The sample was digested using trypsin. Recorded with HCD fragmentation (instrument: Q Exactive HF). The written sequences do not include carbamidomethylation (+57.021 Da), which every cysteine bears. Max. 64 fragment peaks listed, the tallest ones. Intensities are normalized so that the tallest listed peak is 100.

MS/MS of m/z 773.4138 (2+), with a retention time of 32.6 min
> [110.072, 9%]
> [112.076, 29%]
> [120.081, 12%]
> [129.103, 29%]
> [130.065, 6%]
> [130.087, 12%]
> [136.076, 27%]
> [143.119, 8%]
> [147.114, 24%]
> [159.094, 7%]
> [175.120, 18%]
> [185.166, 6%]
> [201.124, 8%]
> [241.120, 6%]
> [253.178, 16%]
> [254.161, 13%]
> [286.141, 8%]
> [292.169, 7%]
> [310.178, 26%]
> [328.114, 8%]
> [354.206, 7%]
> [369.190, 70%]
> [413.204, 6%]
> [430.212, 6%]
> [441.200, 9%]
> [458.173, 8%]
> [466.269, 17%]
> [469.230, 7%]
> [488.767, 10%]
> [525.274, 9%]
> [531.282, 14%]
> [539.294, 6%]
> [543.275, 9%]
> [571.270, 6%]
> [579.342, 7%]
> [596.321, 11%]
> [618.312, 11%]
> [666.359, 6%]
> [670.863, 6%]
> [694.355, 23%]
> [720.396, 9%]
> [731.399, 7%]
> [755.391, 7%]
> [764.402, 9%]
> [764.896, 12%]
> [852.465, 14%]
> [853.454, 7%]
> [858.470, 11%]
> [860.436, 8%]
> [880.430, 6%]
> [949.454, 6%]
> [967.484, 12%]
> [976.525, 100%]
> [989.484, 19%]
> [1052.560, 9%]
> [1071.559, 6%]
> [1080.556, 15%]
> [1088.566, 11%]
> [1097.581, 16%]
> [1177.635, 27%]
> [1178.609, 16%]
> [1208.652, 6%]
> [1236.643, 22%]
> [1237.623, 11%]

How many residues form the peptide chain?
The peptide has 12 residues.

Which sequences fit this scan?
{"RPDPIDWSLK[+27.9949]YK": "90%"}

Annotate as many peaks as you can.
369.19 b3
129.10 y1-H2O
136.08 immonium Y
1177.64 y9
310.18 y2
147.11 y1
694.36 b6
1236.64 b10
466.27 y3
1080.56 b9
852.47 y6
254.16 b2
130.09 y1-NH3
764.90 prec-NH3++
967.48 y7
441.20 internal DPID
764.40 prec-H2O++
1052.56 a9
292.17 y2-H2O
159.09 immonium W
1208.65 a10
666.36 a6
949.45 b8-H2O
880.43 b7

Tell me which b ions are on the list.
b2, b3, b6, b7, b9 and b10.